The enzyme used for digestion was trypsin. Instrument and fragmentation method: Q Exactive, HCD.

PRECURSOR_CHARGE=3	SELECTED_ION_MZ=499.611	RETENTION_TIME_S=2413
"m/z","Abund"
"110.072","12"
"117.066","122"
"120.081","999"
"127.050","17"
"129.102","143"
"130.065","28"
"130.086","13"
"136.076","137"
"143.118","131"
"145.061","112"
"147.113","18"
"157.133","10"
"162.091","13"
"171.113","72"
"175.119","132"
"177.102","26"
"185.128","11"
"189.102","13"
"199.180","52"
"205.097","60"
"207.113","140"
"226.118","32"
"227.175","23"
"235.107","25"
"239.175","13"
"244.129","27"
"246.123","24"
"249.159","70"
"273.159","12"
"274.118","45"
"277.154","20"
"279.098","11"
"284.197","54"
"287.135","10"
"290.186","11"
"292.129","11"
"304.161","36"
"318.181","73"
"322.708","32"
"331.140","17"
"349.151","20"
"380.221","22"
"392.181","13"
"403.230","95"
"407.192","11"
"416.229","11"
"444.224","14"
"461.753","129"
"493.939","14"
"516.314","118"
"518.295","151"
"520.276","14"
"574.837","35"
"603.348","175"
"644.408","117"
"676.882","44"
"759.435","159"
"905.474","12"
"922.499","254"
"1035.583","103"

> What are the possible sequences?
GSFGIIYDKLVER
Est. probability: 99%

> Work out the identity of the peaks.
117.066 is a2, 120.081 is Imm-F, 127.050 is b2-H2O, 136.076 is Imm-Y, 143.118 is int GI-CO, 145.061 is b2, 171.113 is int GI, 175.119 is y1, 177.102 is int FG-CO, 199.180 is int II-CO, 205.097 is int FG, 207.113 is int SF-CO, 227.175 is int II, 235.107 is int SF, 244.129 is int DK, 249.159 is int IY-CO, 274.118 is b3-H2O, 277.154 is int IY, 279.098 is int YD, 284.197 is int GII, 287.135 is y2-NH3, 292.129 is b3, 304.161 is y2, 318.181 is int FGI, 322.708 is y5++, 331.140 is b4-H2O, 349.151 is b4, 380.221 is y6++, 392.181 is int IYD, 403.230 is y3, 407.192 is int YDK, 444.224 is b5-H2O, 461.753 is y7++, 516.314 is y4, 518.295 is y8++, 520.276 is int IYDK, 574.837 is y9++, 603.348 is y10++, 644.408 is y5, 676.882 is y11++, 759.435 is y6, 905.474 is y7-NH3, 922.499 is y7, 1035.583 is y8

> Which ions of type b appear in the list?
b2, b3 and b4.

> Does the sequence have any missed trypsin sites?
missed=1; after K9.

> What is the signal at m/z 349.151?
mz=349.151; ion=b4; description=the first 4 residues (GSFG), charge 1+

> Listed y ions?
y1, y2, y3, y4, y5, y6, y7, y8, y9, y10 and y11.